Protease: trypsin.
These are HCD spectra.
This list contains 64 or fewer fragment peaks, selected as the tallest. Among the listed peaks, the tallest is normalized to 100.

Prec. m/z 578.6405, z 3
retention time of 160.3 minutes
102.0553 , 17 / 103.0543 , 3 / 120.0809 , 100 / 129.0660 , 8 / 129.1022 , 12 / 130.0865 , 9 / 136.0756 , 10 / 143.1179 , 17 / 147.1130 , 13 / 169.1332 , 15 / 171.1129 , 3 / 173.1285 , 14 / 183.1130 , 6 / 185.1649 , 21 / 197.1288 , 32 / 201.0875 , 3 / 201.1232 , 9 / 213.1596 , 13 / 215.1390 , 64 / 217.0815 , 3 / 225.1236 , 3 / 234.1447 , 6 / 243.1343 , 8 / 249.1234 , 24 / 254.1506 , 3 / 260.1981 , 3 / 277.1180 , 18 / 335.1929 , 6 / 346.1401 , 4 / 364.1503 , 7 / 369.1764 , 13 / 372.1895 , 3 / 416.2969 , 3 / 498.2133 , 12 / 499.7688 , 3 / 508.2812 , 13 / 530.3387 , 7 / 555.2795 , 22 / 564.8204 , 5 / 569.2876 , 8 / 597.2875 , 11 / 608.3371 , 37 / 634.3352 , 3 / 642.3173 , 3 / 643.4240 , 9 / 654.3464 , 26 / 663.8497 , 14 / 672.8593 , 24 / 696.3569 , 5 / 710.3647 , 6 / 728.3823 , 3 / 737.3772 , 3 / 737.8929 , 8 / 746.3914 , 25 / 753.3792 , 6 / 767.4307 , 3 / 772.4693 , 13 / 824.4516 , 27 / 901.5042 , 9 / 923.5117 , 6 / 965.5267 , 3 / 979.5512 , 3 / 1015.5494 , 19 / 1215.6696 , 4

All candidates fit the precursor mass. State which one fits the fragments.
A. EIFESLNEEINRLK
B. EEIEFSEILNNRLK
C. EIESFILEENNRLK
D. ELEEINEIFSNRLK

Choice A (EIFESLNEEINRLK).

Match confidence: 99%
Fragment ions: 102.0553 is a1, 120.0809 is imm(F), 129.1022 is y1-H2O, 130.0865 is y1-NH3, 147.1130 is y1, 173.1285 is int. SL-CO, 183.1130 is int. SL-H2O, 201.1232 is int. SL, 215.1390 is a2, 217.0815 is int. ES, 225.1236 is b2-H2O, 243.1343 is b2, 249.1234 is int. FE-CO, 260.1981 is y2, 277.1180 is int. FE, 346.1401 is int. FES-H2O, 364.1503 is int. FES, 372.1895 is b3-H2O, 416.2969 is y3, 499.7688 is y8-NH3²⁺, 508.2812 is y8²⁺, 530.3387 is y4, 564.8204 is y9²⁺, 608.3371 is y10²⁺, 643.4240 is y5, 663.8497 is y11-H2O²⁺, 672.8593 is y11²⁺, 737.3772 is y12-H2O²⁺, 746.3914 is y12²⁺, 772.4693 is y6, 901.5042 is y7, 1015.5494 is y8, 1215.6696 is y10